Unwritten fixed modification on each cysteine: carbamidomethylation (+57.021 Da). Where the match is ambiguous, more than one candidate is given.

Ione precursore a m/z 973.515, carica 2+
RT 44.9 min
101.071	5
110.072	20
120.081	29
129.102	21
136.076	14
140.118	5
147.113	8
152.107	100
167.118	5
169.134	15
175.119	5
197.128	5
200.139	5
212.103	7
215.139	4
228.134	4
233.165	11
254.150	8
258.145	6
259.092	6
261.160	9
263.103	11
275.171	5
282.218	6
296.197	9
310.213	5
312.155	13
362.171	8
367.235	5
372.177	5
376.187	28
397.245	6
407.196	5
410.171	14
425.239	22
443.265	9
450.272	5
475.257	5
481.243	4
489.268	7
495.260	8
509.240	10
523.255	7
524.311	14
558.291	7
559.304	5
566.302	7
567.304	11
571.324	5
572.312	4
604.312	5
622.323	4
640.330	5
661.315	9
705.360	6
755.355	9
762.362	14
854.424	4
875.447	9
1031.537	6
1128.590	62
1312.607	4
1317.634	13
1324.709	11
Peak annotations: 101.071 imm Q | 120.081 imm F | 129.102 y1-H2O | 147.113 y1 | 233.165 a2 | 254.150 int(PGV) | 258.145 y2-NH3 | 261.160 b2 | 275.171 y2 | 362.171 int(DFV) | 367.235 int(PGVI) | 376.187 b3 | 410.171 int(FDF) | 443.265 int(FVK(+68.03)) | 450.272 int(VK(+68.03)PG) | 489.268 y4 | 495.260 a4 | 509.240 int(FDFV) | 523.255 b4 | 558.291 int(DFVK(+68.03)) | 604.312 b5-H2O | 622.323 b5 | 661.315 y6 | 762.362 y7 | 875.447 y8 | 1031.537 y10 | 1128.590 y11 | 1324.709 y12
Possible sequences:
1. IFDFVK(+68.03)PGVITGDDVQK - confident
Modifications: crotonylation on K6; Chemical formula: C91H140N20O27; Explained intensity: 47%; Taxon: Escherichia coli; Observed mass: 1945.015 Da; Order not fixed by the main ion series: I1-F2, G8-V9, G12-D13, D14-V15

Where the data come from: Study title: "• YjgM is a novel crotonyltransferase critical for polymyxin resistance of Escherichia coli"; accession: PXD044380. This one is from Escherichia coli. Recorded for this sample: material: whole-cell protein; genotype: wild type; extract: crotonyl-lysine peptide enrichment. Protease used: trypsin. Peptides were fragmented with HCD and the spectra were recorded on Q Exactive.